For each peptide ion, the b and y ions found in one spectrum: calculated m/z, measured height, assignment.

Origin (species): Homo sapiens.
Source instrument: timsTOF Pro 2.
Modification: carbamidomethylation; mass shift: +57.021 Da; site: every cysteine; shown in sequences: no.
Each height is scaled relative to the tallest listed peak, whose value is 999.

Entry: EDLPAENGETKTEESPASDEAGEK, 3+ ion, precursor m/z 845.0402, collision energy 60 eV
245.08 999 b2+
333.18 423 y3+
358.16 437 b3+
368.16 555 y7++
404.21 611 y4+
452.21 395 y9++
455.21 278 b4+
495.72 520 y10++
533.26 222 y5+
648.28 326 y6+
735.32 368 y7+
739.34 430 y14++
769.34 264 b7+
789.86 402 y15++
806.35 638 y8+
826.36 201 b8+
854.38 534 y16++
864.38 402 b16++
882.89 402 y17++
903.41 708 y9+
939.91 416 y18++
990.44 347 y10+
1004.43 278 y19++
1039.95 264 y20++
1088.48 500 y21++
1119.48 326 y11+
1202.54 541 y23++
1248.52 444 y12+
1349.57 270 y13+
1578.71 166 y15+

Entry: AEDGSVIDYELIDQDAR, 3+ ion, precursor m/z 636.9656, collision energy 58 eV
175.12 999 y1+
246.16 799 y2+
460.17 685 b5+
489.24 699 y4+
604.27 913 y5+
717.35 799 y6+
797.39 585 y14++
830.44 642 y7+
950.41 885 b9+
1350.65 342 y11+

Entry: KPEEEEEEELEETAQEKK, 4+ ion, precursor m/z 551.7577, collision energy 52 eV
275.21 999 y2+
355.20 902 b3+
484.24 677 b4+
603.35 913 y5+
613.28 398 b5+
686.29 107 b11++
704.39 215 y6+
742.33 215 b6+
833.44 505 y7+
871.37 849 b7+
962.48 269 y8+
1000.41 419 b8+
1075.56 548 y9+
1242.54 559 b10+
1333.65 279 y11+

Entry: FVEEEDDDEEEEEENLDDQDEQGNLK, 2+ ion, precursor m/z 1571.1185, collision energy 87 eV
374.24 783 y3+
376.19 675 b3+
431.26 770 y4+
505.23 837 b4+
559.32 472 y5+
634.27 310 b5+
688.36 283 y6+
749.30 500 b6+
803.39 999 y7+
864.33 675 b7+
931.45 864 y8+
1108.40 297 b9+
1161.50 351 y10+
1237.44 338 b10+
1274.59 283 y11+
1388.63 513 y12+
1495.52 310 b12+
1624.57 580 b13+
1646.71 270 y14+

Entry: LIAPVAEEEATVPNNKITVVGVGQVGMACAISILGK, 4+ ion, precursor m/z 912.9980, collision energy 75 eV
204.13 333 y2+
298.21 632 b3+
317.22 393 y3+
430.30 435 y4+
517.33 512 y5+
630.42 376 y6+
701.46 359 y7+
861.49 478 y8+
932.52 333 y9+
1063.56 999 y10+
1120.59 384 y11+
1124.58 196 b11+
1219.65 384 y12+
1666.88 401 b33++

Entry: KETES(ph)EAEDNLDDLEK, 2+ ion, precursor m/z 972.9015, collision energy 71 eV
258.14 786 b2+
276.16 999 y2+
359.19 839 b3+
389.24 500 y3+
488.24 478 b4+
504.27 606 y4+
619.29 850 y5+
655.23 276 b5+
732.38 308 y6+
784.28 861 b6+
846.42 255 y7+
855.31 96 b7+
961.45 489 y8+
984.36 765 b8+
1090.49 255 y9+
1099.38 446 b9+
1161.53 723 y10+
1213.43 670 b10+
1290.57 531 y11+
1326.51 595 b11+
1441.54 723 b12+
1457.57 446 y12+
1556.56 361 b13+
1669.65 436 b14+
1687.66 202 y14+
1798.69 234 b15+
1816.70 446 y15+

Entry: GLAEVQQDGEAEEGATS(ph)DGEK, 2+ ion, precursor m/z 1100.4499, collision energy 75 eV
171.11 220 b2+
242.15 999 b3+
276.16 165 y2+
333.18 487 y3+
371.19 492 b4+
448.20 229 y4+
470.26 168 b5+
598.32 229 b6+
615.20 310 y5+
716.25 191 y6+
726.38 177 b7+
787.29 122 y7+
841.41 336 b8+
844.31 258 y8+
898.43 58 b9+
973.35 229 y9+
1027.47 185 b10+
1098.51 211 b11+
1102.39 174 y10+
1173.43 319 y11+
1227.55 139 b12+
1302.47 104 y12+
1356.59 26 b13+
1359.49 252 y13+
1413.61 185 b14+
1474.52 307 y14+
1484.65 266 b15+
1585.70 35 b16+
1602.58 98 y15+
1730.64 93 y16+
1829.71 26 y17+
1867.72 119 b18+
1924.74 29 b19+